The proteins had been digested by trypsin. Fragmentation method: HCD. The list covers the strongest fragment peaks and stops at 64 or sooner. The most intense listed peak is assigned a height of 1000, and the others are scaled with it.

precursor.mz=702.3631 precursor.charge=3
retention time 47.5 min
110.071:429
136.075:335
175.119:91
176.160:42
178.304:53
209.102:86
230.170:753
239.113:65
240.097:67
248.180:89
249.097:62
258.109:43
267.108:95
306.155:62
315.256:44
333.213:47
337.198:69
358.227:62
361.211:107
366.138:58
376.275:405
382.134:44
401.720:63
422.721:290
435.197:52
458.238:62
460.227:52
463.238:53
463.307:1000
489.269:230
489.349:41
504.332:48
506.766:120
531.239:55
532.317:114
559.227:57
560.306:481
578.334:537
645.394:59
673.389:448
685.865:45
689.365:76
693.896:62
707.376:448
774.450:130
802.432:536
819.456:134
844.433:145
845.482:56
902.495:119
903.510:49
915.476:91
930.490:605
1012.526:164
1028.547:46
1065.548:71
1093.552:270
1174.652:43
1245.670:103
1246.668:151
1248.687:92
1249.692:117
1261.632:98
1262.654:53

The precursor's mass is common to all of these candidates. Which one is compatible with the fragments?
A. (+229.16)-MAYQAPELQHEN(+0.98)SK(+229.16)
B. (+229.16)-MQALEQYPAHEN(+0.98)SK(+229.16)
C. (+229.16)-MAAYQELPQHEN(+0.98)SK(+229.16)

B fits best.

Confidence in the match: 99%
Peak assignments:
  376.275 y1
  463.307 y2
  578.334 y3
  707.376 y4
  844.433 y5
  422.721 y5²⁺
  915.476 y6
  458.238 y6²⁺
  1012.526 y7
  506.766 y7²⁺
  361.211 b1
  489.269 b2
  560.306 b3
  673.389 b4
  802.432 b5
  930.490 b6
  1093.552 b7
  1261.632 b9
  689.365 y4-H2O
  333.213 a1
  645.394 a4
  902.495 a6
  209.102 int. AH
  239.113 int. HE-CO
  240.097 int. EQ-H2O
  249.097 int. HE-H2O
  258.109 int. EQ
  267.108 int. HE
  306.155 int. PAH
  382.134 int. HEN(+0.98)
  435.197 int. PAHE
  110.071 immonium H
  136.075 immonium Y
  230.170 cleaved tag